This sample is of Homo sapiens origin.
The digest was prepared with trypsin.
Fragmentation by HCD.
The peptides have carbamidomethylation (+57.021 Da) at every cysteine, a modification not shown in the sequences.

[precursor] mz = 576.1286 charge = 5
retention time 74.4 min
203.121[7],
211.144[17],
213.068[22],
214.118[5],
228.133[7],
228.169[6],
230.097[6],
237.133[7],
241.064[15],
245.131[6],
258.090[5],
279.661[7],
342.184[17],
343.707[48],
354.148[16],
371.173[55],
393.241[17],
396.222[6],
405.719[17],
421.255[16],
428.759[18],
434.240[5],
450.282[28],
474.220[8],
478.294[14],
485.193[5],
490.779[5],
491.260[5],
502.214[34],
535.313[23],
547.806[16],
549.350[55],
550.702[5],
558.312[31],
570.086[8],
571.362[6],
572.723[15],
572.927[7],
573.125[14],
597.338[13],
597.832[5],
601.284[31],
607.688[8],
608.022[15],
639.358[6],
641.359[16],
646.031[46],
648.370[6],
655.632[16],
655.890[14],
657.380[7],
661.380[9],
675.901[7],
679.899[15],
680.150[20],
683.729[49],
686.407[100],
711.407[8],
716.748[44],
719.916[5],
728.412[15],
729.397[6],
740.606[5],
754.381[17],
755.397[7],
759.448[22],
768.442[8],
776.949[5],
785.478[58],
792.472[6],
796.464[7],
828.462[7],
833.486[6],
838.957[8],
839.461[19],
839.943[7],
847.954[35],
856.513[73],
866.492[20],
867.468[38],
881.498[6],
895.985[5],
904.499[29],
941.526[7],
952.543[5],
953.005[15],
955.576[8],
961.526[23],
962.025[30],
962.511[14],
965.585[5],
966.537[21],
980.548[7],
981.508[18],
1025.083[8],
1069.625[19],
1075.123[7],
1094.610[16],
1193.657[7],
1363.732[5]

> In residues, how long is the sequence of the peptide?
26 amino acid residues.

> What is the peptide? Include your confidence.
CPLMVKVLDAVRGSPAINVAVHVFRK
Estimated confidence: 0.99

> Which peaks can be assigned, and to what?
| m/z | ion |
|---|---|
| 211.144 | internal PL |
| 214.118 | internal NV |
| 228.133 | internal IN |
| 228.169 | internal VK |
| 230.097 | a2 |
| 237.133 | internal VH |
| 245.131 | internal LM |
| 258.090 | b2 |
| 342.184 | internal PLM |
| 343.707 | y5²⁺ |
| 371.173 | b3 |
| 393.241 | y6²⁺ |
| 396.222 | internal PAIN |
| 405.719 | b7-H2O²⁺ |
| 428.759 | y7²⁺ |
| 450.282 | y3 |
| 474.220 | a4 |
| 478.294 | y8²⁺ |
| 502.214 | b4 |
| 535.313 | y9²⁺ |
| 549.350 | y4 |
| 572.723 | prec-NH3⁵⁺ |
| 572.927 | prec-NH3⁵⁺ 13C |
| 573.125 | prec-NH3⁵⁺ 13C2 |
| 601.284 | b5 |
| 607.688 | y17³⁺ |
| 608.022 | y17³⁺ 13C |
| 646.031 | y18³⁺ |
| 675.901 | y12²⁺ |
| 683.729 | y19³⁺ |
| 686.407 | y5 |
| 716.748 | y20³⁺ |
| 755.397 | b14-NH3²⁺ |
| 759.448 | y21³⁺ |
| 768.442 | y6-NH3 |
| 785.478 | y6 |
| 792.472 | y22³⁺ |
| 838.957 | b16-H2O²⁺ |
| 847.954 | b16²⁺ |
| 856.513 | y7 |
| 895.985 | b17-NH3²⁺ |
| 904.499 | b17²⁺ |
| 941.526 | b8 |
| 953.005 | b18-NH3²⁺ |
| 955.576 | y8 |
| 961.526 | b18²⁺ |
| 962.025 | b18²⁺ 13C |
| 1025.083 | y19²⁺ |
| 1069.625 | y9 |

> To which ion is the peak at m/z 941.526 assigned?
That peak, m/z 941.526, is b8: the first 8 residues (CPLMVKVL), charge 1+.

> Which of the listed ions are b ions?
b2, b3, b4, b5, b8, b16, b17 and b18.